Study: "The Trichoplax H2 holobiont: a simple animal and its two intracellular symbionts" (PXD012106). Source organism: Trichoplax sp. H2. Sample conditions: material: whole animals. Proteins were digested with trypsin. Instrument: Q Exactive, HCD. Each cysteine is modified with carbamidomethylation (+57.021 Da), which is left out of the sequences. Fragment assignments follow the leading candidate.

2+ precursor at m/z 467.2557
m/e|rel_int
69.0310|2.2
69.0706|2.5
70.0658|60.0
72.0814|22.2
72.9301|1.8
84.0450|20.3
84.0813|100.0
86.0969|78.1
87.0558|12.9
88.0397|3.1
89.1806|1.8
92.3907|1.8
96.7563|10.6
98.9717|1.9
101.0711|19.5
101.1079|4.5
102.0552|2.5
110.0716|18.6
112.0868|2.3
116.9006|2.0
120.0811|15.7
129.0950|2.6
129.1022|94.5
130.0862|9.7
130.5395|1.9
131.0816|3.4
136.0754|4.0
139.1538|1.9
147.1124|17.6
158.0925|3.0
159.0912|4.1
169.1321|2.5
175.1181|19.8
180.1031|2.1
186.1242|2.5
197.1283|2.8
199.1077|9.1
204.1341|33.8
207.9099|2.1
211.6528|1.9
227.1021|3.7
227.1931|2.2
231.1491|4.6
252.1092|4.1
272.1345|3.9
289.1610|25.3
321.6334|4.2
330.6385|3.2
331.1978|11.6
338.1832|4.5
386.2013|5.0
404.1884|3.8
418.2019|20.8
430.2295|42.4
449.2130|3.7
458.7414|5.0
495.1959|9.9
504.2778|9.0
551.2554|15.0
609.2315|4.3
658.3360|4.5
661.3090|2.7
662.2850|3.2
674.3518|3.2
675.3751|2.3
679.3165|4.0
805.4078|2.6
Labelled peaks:
147.1124,y1 +K
204.1341,y2 +G
430.2295,y4 +PE
658.3360,y6 +ID
805.4078,y7 +F
504.2778,b4
129.1022,y1-H2O
130.0862,y1-NH3
186.1242,y2-H2O
101.1079,a1
458.7414,parent-NH3^2
70.0658,immonium P
84.0450,immonium E-H2O
84.0813,immonium K-NH3
86.0969,immonium L/I
88.0397,immonium D
102.0552,immonium E
120.0811,immonium F
Plausible peptides:
#1 KFIDPEGK	very strong, 98%
Error: +0.1 ppm
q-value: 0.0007
Protein match: JmjC domain-containing protein (TRIADDRAFT_52143, B3RLW2)
Residues: 352-359
Measured neutral mass: 932.497 Da
Residues the ladder does not order: I3-D4, P5-E6
Further peaks fit a co-eluting peptide: HNDQNLQFDNR [z=3] - y1 175.1181, b2 252.1092, y2 289.1610, y3 404.1884, b4 495.1959, y4 551.2554, y5 679.3165